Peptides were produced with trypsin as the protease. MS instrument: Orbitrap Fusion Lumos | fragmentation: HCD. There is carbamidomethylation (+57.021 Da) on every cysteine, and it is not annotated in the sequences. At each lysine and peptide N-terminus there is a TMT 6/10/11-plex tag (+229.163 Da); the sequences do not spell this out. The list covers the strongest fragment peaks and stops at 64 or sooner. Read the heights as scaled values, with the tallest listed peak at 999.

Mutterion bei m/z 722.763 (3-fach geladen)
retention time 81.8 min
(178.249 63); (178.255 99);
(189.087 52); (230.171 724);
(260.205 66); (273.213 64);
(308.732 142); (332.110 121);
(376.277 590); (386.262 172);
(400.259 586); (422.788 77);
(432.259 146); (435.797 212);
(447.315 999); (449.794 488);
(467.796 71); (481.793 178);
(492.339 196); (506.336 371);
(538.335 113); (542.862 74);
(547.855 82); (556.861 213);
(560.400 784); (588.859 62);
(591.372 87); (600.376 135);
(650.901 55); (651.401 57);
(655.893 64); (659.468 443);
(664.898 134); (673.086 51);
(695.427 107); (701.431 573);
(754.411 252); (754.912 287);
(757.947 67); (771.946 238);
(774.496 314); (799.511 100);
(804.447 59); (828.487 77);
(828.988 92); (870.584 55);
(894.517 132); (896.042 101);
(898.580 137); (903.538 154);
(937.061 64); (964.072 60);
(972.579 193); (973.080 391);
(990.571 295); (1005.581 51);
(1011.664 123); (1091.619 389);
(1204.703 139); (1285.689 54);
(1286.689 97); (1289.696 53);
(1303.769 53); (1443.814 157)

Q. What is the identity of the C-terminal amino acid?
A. Lysine (K)

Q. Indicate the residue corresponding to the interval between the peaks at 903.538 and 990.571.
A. They sit 87.033 apart, and that matches serine (S) (residue mass 87.032).

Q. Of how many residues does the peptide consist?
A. 13 residues long.

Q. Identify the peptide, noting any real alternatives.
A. M[+15.9949]KEVITSEDVLAK
Certainty: 99%

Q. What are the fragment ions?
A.
- 230.171: intact tag
- 332.110: internal SED
- 376.277: y1
- 432.259: b3^2
- 447.315: y2
- 481.793: b4^2
- 538.335: b5^2
- 560.400: y3
- 588.859: b6^2
- 659.468: y4
- 701.431: precursor-CH4SO^3
- 754.411: b9^2
- 754.912: b9^2 iso1
- 774.496: y5
- 799.511: b3-CH4SO
- 898.580: b4-CH4SO
- 903.538: y6
- 990.571: y7
- 1011.664: b5-CH4SO
- 1091.619: y8
- 1204.703: y9
- 1303.769: y10
- 1443.814: b9-CH4SO